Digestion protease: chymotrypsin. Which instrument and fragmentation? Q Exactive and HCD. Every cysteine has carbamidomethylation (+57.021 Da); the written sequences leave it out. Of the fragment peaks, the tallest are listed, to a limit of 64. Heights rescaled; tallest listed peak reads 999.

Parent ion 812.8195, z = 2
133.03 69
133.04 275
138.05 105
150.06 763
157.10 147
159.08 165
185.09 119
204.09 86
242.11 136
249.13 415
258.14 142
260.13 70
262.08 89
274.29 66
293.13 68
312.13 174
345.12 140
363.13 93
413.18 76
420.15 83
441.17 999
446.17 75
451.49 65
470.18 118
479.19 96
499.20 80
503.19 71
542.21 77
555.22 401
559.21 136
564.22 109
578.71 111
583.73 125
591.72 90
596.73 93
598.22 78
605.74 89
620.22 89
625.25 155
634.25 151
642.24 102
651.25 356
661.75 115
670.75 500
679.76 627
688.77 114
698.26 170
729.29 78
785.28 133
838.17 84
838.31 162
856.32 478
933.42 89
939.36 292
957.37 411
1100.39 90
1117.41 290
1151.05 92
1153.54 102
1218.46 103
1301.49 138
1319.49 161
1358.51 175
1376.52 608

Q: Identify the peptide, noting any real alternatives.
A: SSHEPCSATCTTGVM
Match probability: 99%

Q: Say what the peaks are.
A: 133.04 (immonium C(cam)), 150.06 (y1), 157.10 (int. GV), 159.08 (int. SA), 242.11 (int. SAT-H2O), 249.13 (y2), 258.14 (int. TGV), 260.13 (int. SAT), 262.08 (int. TC), 312.13 (b3), 345.12 (int. PCS), 363.13 (int. TCT), 413.18 (a4), 420.15 (int. CSAT), 441.17 (b4), 470.18 (b9-H2O^2), 479.19 (b9^2), 559.21 (b10^2), 651.25 (b12-H2O^2), 679.76 (b13-H2O^2), 688.77 (b13^2), 698.26 (b6), 729.29 (b14-H2O^2), 785.28 (b7), 838.31 (b8-H2O), 856.32 (b8), 939.36 (b9-H2O), 957.37 (b9), 1117.41 (b10), 1218.46 (b11), 1301.49 (b12-H2O), 1319.49 (b12), 1358.51 (b13-H2O), 1376.52 (b13)

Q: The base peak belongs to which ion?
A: mz=441.17; ion=b4; description=the first 4 residues (SSHE), charge 1+

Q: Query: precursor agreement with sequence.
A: The m/z calculates to 812.8236, so the error is -5.1 ppm.

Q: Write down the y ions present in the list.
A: y1 and y2.